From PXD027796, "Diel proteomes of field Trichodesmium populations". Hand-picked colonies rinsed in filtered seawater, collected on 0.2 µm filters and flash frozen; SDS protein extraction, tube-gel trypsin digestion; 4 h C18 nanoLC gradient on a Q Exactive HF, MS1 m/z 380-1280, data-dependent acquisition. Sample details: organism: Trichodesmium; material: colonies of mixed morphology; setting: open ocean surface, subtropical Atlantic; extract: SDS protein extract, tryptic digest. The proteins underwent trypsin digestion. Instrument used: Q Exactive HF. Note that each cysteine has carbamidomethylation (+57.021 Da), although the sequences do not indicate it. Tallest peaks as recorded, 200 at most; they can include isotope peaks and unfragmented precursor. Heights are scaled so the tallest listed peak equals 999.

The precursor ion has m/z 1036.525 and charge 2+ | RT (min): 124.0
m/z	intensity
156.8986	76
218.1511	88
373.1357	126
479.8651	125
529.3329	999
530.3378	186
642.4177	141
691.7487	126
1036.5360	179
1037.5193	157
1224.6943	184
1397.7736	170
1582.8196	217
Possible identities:
1) STDSVGQSSPNQELLPLTAK - strong, 90%
Calculated mass: 2071.0433 Da; Explained intensity: 69%; Neutral mass: 2071.035 Da; Residues the ladder does not order: S1-V5, G6-Q7, S8-L14, P16-T18, A19-K20
Peaks accounted for: 218.15: y2, 373.14: b4-18, 529.33: y5, 530.34: y5+i, 642.42: y6, 1397.77: y13, 1582.82: y15